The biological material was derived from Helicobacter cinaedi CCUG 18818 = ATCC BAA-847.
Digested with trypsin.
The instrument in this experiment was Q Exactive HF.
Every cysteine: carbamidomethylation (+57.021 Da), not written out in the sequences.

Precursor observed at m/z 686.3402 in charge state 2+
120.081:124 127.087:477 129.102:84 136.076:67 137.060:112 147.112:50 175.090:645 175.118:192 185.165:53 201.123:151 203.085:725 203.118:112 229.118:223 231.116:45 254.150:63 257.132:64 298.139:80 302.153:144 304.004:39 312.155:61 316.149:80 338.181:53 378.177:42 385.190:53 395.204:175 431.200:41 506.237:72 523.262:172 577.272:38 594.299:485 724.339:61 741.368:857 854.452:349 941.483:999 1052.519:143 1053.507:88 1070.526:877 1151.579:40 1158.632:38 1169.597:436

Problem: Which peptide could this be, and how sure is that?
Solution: AMVESLFAQGYR
Certainty: very high

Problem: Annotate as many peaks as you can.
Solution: 120.081 (immonium F) | 136.076 (immonium Y) | 175.090 (a2) | 175.118 (y1) | 201.123 (internal-SL) | 203.085 (b2) | 229.118 (internal-VE) | 231.116 (internal-MV) | 298.139 (internal-VES-H2O) | 302.153 (b3) | 316.149 (internal-VES) | 338.181 (y2) | 378.177 (y3-NH3) | 395.204 (y3) | 431.200 (b4) | 506.237 (y4-NH3) | 523.262 (y4) | 577.272 (y5-NH3) | 594.299 (y5) | 724.339 (y6-NH3) | 741.368 (y6) | 854.452 (y7) | 941.483 (y8) | 1052.519 (y9-H2O) | 1053.507 (y9-NH3) | 1070.526 (y9) | 1151.579 (y10-H2O) | 1169.597 (y10)

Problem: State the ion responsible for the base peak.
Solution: The signal at m/z 941.483 is annotated y8: the last 8 residues (SLFAQGYR), charge 1+.

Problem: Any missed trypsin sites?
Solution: No.

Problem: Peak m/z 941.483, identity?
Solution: The peak at m/z 941.483 is y8: the last 8 residues (SLFAQGYR), charge 1+.